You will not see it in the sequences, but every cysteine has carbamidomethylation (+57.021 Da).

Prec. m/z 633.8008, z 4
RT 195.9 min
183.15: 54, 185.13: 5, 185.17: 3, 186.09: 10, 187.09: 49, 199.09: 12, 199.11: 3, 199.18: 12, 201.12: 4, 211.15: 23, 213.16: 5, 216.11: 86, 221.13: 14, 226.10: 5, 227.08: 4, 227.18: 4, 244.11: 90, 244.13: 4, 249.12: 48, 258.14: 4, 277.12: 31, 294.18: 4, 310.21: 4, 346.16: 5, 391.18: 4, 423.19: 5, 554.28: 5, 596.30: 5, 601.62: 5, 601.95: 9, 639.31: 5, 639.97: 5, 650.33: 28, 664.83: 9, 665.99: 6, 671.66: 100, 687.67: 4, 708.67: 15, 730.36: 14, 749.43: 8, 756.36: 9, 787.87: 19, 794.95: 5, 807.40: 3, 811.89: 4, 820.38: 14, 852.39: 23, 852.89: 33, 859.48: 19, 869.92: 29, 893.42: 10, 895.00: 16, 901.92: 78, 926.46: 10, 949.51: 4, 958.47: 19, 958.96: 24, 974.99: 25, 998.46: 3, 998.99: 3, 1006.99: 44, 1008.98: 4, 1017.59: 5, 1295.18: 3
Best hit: GWFEPIVEDMHRQWANLM(ox)EK
P(correct): 99%
Calculated mass: 2531.1726 Da
Precursor mass error: +0.6 ppm
Share of listed intensity explained: 74%
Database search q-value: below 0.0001
Neutral mass: 2531.174 Da
Fragment annotation:
* 183.15 = int. PI-CO
* 185.17 = int. IV-CO
* 211.15 = int. PI
* 213.16 = int. IV
* 216.11 = a2
* 226.10 = b2-H2O
* 244.11 = b2
* 249.12 = int. FE-CO
* 258.14 = y2-H2O
* 277.12 = int. FE
* 310.21 = int. PIV
* 391.18 = b3
* 423.19 = y3
* 554.28 = int. PIVED
* 596.30 = y9++
* 601.62 = y14+++
* 639.31 = y15+++
* 650.33 = y5
* 664.83 = y10++
* 671.66 = y16+++
* 730.36 = b6
* 787.87 = y12++
* 820.38 = y13-CH4SO++
* 852.39 = y13++
* 852.89 = y13++ isotope
* 869.92 = y14-CH4SO++
* 893.42 = y14-NH3++
* 901.92 = y14++
* 958.47 = b8
* 974.99 = y16-CH4SO++
* 998.46 = y16-NH3++
* 1006.99 = y16++

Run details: Sample species: Mus musculus. The study asks how the mRNA-binding protein CLUH organises mitochondrial metabolism in liver cells in response to nutrients. Label-free proteomics compared primary hepatocytes from liver-specific Cluh knockout mice and wild-type littermates, under basal glucose-rich medium and after 2 h of HBSS starvation. The sample: material: primary hepatocytes; genotype: liver-specific Cluh knockout. The proteins were cleaved with trypsin. Data were collected with HCD fragmentation on Q Exactive.